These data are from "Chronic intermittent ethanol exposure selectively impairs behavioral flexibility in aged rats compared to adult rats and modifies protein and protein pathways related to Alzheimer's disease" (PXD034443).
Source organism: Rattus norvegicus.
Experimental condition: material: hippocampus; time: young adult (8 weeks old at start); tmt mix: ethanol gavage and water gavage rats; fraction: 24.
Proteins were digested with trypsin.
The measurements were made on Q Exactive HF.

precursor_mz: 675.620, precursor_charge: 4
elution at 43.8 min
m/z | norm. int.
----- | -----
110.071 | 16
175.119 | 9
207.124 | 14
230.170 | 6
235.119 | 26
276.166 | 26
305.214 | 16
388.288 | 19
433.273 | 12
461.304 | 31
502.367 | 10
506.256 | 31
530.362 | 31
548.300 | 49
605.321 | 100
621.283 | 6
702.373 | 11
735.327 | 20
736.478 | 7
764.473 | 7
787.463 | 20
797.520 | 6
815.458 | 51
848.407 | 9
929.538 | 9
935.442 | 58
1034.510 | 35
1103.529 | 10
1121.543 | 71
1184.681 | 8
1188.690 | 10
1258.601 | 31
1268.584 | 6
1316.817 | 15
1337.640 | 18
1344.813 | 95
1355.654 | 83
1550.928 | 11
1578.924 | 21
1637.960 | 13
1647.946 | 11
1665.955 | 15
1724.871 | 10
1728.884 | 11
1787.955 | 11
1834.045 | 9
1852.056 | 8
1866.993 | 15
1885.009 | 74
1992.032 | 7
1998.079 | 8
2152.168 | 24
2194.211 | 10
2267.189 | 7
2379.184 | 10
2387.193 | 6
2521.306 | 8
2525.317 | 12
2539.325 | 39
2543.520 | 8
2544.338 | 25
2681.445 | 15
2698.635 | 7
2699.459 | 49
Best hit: (tmtpro)-QDGPLPK(tmtpro)PHSVSLNDTETR
Certainty: high
Mods: a TMTpro tag on the N-terminus and a TMTpro tag on K7 | Theoretical neutral mass: 2698.4535 Da | Cleavages seen: 17 of 18 | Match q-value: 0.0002 | Source protein: Vesicle-associated membrane protein-associated protein A (Vapa, Q9Z270) | Residues: 155-173
Assigned peaks: 605.321 -> b3, 1344.813 -> b7, 1355.654 -> y12, 1885.009 -> y14, 1121.543 -> y10, 935.442 -> y8, 815.458 -> b5, 2699.459 -> precursor, 548.300 -> b2, 1034.510 -> y9, 530.362 -> internal PK(tmtpro), 1258.601 -> y11, 506.256 -> y4, 235.119 -> internal PH, 276.166 -> y2, 2152.168 -> y17, 1578.924 -> b9, 787.463 -> a5, 735.327 -> y6, 1337.640 -> y12-H2O, 305.214 -> cleaved tag, 110.071 -> H immonium, 1316.817 -> a7, 1866.993 -> y14-H2O, 1665.955 -> b10, 207.124 -> internal PH-CO, 1637.960 -> a10, 433.273 -> b1, 1550.928 -> a9, 1787.955 -> y13, 702.373 -> b4, 1647.946 -> b10-H2O, 1103.529 -> y10-H2O, 502.367 -> internal PK(tmtpro)-CO, 2194.211 -> b15, 848.407 -> y7, 175.119 -> y1, 1834.045 -> b12-H2O, 1998.079 -> y15, 1852.056 -> b12, 764.473 -> internal PK(tmtpro)PH, 2267.189 -> y18, 621.283 -> y5